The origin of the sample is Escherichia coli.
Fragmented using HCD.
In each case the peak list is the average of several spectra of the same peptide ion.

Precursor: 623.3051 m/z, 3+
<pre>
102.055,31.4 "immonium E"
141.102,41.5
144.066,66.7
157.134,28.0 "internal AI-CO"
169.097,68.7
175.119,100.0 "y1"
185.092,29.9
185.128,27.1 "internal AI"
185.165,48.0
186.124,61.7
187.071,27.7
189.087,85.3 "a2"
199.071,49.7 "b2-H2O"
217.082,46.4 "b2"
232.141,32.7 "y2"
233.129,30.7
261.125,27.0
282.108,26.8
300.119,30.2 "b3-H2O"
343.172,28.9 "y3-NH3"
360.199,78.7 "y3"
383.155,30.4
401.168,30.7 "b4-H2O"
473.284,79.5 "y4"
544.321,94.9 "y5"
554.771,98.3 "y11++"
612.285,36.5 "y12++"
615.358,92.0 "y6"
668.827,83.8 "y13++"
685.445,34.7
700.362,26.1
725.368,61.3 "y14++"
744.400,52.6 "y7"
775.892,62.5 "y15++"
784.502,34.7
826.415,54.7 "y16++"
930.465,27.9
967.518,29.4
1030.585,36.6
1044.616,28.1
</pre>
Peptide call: DTTTIIDGVGEEAAIQGR, carrying a sodium ion in place of a proton (+21.982 Da) at an undetermined site
Estimated probability: 99%
Protein's organism: Escherichia coli